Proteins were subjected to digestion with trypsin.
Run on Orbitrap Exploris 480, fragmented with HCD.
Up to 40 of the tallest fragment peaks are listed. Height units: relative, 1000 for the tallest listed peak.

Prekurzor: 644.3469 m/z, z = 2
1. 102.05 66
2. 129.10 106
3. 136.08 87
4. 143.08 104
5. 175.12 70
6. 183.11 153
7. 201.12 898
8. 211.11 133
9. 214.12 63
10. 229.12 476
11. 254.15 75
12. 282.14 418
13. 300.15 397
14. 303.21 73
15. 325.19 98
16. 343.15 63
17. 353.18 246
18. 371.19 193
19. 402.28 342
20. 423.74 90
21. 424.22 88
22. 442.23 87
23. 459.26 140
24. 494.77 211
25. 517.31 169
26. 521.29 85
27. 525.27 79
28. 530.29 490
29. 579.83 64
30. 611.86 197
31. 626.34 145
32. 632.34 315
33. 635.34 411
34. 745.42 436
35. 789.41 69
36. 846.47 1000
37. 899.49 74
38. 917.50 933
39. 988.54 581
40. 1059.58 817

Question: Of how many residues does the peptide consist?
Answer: It has 12 residues.

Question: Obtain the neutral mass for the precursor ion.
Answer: M = (m/z − 1.00728) × 2 = 1286.679 Da.

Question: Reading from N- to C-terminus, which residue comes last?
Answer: K = lysine.

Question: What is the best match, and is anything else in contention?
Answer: EVAAATLDDVRK (99%)

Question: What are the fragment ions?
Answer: a1 at 102.05; y1-H2O at 129.10; int(AA) at 143.08; a2 at 201.12; b2-H2O at 211.11; int(AAA) at 214.12; b2 at 229.12; b3-H2O at 282.14; b3 at 300.15; y2 at 303.21; b4-H2O at 353.18; b4 at 371.19; y3 at 402.28; y7²⁺ at 423.74; b5-H2O at 424.22; b5 at 442.23; y8²⁺ at 459.26; y9²⁺ at 494.77; y4 at 517.31; y10-H2O²⁺ at 521.29; b6-H2O at 525.27; y10²⁺ at 530.29; y11²⁺ at 579.83; y5 at 632.34; precursor-H2O²⁺ at 635.34; y6 at 745.42; y7 at 846.47; y8-H2O at 899.49; y8 at 917.50; y9 at 988.54; y10 at 1059.58